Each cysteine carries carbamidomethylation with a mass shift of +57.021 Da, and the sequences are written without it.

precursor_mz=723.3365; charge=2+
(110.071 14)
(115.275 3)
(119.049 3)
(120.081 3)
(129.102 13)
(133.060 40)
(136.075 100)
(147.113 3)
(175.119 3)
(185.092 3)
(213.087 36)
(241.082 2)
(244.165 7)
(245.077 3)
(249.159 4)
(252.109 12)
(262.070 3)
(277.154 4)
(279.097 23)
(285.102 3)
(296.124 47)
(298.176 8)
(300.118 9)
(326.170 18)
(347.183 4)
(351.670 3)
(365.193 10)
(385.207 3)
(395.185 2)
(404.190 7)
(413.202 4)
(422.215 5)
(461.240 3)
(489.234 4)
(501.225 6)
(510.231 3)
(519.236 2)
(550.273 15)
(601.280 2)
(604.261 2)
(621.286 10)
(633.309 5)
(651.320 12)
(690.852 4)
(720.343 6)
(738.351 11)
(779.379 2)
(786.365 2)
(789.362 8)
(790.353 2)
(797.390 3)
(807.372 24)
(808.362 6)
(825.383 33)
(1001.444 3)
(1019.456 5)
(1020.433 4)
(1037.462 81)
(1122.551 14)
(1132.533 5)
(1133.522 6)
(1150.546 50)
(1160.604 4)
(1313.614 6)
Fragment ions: 133.06 -> y(1)+ +N | 296.12 -> y(2)+ +Y | 621.29 -> y(5)+ +PDI | 252.11 -> b(2)+ +HN | 365.19 -> b(3)+ +I | 422.22 -> b(4)+ +G | 550.27 -> b(5)+ +Q | 651.32 -> b(6)+ +T | 738.35 -> b(7)+ +S | 825.38 -> b(8)+ +S | 1037.46 -> b(10)+ +PD | 519.24 -> b(10)++ | 1150.55 -> b(11)+ +I | 1313.61 -> b(12)+ +Y | 279.10 -> y(2)-NH3+ | 604.26 -> y(5)-NH3+ | 347.18 -> b(3)-H2O+ | 633.31 -> b(6)-H2O+ | 720.34 -> b(7)-H2O+ | 807.37 -> b(8)-H2O+ | 808.36 -> b(8)-NH3+ | 404.19 -> b(8)-H2O++ | 1019.46 -> b(10)-H2O+ | 1020.43 -> b(10)-NH3+ | 510.23 -> b(10)-H2O++ | 1132.53 -> b(11)-H2O+ | 1133.52 -> b(11)-NH3+ | 797.39 -> a(8)+ | 1122.55 -> a(11)+ | 185.09 -> internal SP | 213.09 -> internal PD | 249.16 -> internal IY-CO | 277.15 -> internal IY | 300.12 -> internal SPD | 326.17 -> internal PDI | 413.20 -> internal SPDI | 489.23 -> internal PDIY | 110.07 -> immonium H | 136.08 -> immonium Y
Top candidate: HNIGQTSSPDIYN
Match confidence: 0.99
Molecular formula: C61H92N18O23
Calculated mass: 1444.6583 Da
Intensity explained: 87%
Cleavages seen: 10 of 12
Protein: Glycinin G1 (GY1, P04776)
Location: 323-335
Organism: Glycine max
Specificity: one end was not made by the enzyme
Residues whose order the peaks leave open: H1-N2, P9-D10

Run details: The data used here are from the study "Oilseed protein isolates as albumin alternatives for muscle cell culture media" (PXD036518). The sample: organism: Glycine max; material: soybean protein isolate; extract: alkaline extraction, acid precipitation, soluble at pH 7.2, ultrafiltration 3 kDa. Peptides were generated by digestion with trypsin. Instrument used: Orbitrap Exploris 480. Fragmentation used: HCD.